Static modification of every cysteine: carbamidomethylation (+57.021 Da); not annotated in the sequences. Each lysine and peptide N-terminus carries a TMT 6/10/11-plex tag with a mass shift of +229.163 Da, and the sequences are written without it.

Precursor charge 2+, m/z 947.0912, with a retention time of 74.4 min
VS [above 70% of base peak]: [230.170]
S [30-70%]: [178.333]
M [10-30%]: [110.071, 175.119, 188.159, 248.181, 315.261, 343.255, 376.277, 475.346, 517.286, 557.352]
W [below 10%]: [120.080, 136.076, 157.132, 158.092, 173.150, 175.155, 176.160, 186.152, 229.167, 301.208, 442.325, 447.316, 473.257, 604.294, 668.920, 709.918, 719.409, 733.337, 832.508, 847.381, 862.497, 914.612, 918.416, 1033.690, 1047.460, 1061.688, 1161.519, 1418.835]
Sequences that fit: {"LVDKFLEDVK": "99%"}
Calculated monoisotopic mass: 1892.1591 Da | Error: +4.6 ppm | Matched intensity: 52% | Cleavages seen: 7 of 9 | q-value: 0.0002 | From protein: Alpha-1-antitrypsin (SERPINA1, P01009) | Location: 150-159 | Measured neutral mass: 1892.168 Da | Order taken from the database: L6-D8
Matched peaks: 120.080 -> Imm-F; 230.170 -> tag ion; 315.261 -> a(1); 343.255 -> b(1); 376.277 -> y(1); 442.325 -> b(2); 475.346 -> y(2); 557.352 -> b(3); 668.920 -> y(7)++; 709.918 -> b(8)++; 832.508 -> y(5); 914.612 -> b(4); 1033.690 -> a(5); 1061.688 -> b(5); 1418.835 -> b(8)

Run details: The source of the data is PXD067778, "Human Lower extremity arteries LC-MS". Organism of origin: Homo sapiens. Sample conditions: material: lower extremity artery. Digested with trypsin. Note that the data were acquired on TripleTOF 5600 with HCD fragmentation.